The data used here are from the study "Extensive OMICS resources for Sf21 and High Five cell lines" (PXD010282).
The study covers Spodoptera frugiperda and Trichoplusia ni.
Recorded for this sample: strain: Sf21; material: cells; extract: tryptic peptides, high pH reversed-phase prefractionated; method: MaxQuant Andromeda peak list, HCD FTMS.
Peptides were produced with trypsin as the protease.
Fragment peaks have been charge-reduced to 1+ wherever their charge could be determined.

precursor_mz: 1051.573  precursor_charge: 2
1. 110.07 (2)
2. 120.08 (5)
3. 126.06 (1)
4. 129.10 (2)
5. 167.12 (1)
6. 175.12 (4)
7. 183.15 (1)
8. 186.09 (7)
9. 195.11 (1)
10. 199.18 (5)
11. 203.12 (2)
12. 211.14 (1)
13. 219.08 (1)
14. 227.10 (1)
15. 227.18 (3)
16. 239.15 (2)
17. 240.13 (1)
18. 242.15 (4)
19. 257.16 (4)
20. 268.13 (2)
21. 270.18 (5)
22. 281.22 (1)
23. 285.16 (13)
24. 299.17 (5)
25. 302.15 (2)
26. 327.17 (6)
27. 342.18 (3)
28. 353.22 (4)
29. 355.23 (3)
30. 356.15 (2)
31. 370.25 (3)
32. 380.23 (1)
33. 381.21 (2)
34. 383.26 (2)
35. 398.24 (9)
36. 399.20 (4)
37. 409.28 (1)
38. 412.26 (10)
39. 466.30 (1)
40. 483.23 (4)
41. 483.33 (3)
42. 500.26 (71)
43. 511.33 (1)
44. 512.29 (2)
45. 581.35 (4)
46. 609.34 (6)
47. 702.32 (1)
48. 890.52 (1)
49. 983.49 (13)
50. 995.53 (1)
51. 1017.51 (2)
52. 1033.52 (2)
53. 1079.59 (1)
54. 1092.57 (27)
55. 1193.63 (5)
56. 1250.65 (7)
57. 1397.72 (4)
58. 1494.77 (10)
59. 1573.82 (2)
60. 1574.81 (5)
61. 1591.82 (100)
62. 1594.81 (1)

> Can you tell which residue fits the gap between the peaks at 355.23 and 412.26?
The residue matching the gap of 57.03 is glycine (G), residue mass 57.02.

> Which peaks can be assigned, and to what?
y1 175.12 | y4 500.26 | y6 702.32 | y9 983.49 | y11 1193.63 | y12 1250.65 | y13 1397.72 | y14 1494.77 | y15 1591.82 | b2 227.18 | b3 355.23 | b4 412.26 | b5 511.33 | y4-NH3 483.23 | y15-H2O 1573.82 | a2 199.18 | a5 483.33 | int(PP-CO) 167.12 | int(PL-CO) 183.15 | int(QG) 186.09 | int(PP) 195.11 | int(PL) 211.14 | int(IQ) 242.15 | int(QGV) 285.16 | int(IQG) 299.17 | int(PFG) 302.15 | int(PPF) 342.18 | int(IQGV) 398.24 | int(PPFG) 399.20 | int(PFGPL) 512.29 | int(PPFGPL) 609.34 | immonium F 120.08

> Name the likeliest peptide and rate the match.
IIQGVPPFGPLPALSDPNNR - 99%

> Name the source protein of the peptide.
Beta-galactosidase (SFRICE_014378, A0A2H1WN59, Spodoptera frugiperda), residues 849 to 868; number of other genes with the same peptide: 2.